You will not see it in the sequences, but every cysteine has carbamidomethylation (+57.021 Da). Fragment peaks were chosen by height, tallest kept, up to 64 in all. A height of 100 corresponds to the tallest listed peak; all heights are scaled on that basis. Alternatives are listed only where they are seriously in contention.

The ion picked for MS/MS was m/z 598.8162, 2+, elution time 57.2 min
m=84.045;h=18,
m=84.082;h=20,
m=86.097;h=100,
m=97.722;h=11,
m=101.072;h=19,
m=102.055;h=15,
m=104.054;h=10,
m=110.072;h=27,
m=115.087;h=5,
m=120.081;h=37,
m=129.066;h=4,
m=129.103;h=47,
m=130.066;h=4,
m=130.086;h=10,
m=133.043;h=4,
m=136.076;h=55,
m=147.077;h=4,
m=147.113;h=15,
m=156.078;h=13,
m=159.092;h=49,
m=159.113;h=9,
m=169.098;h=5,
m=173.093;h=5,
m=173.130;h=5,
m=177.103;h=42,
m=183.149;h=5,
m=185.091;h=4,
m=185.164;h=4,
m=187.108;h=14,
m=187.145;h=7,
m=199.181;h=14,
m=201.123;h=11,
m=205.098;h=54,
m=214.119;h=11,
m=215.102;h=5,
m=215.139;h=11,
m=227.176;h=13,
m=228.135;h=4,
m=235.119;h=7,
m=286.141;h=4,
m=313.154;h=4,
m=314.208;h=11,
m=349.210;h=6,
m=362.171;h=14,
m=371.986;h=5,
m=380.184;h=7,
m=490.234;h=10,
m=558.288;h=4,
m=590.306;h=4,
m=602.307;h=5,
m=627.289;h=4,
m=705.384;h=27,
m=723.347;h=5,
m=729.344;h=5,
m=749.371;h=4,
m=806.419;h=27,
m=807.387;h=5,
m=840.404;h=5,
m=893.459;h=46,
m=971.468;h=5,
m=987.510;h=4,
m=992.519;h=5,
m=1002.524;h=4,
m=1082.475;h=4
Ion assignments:
Imm-L/I 86.10
b(2) 205.10
y(1)-H2O 129.10
y(9) 893.46
a(2) 177.10
Imm-F 120.08
y(7) 705.38
y(8) 806.42
Imm-K-NH3 84.08
Imm-E-H2O 84.05
Imm-E 102.06
y(1) 147.11
int(VS) 187.11
y(1)-NH3 130.09
int(VS-CO) 159.11
y(3) 349.21
y(10) 992.52
int(VS-H2O) 169.10
int(GGL) 228.14
p-NH3++ 590.31
Best candidate: GFVSTGGLETTK
Probability correct: 99%
Molecular formula: C52H85N13O19
Monoisotopic mass: 1195.6085 Da
Precursor mass error: +7.8 ppm
Matched intensity: 55%
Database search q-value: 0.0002

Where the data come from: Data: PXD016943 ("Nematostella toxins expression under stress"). The biological material was derived from Nematostella vectensis. Sample conditions: material: whole polyps (3 females pooled); strain: North Carolina population; treatment: control (20 °C, normal conditions). Protein cleavage by trypsin. MS instrument: Q Exactive | fragmentation: HCD.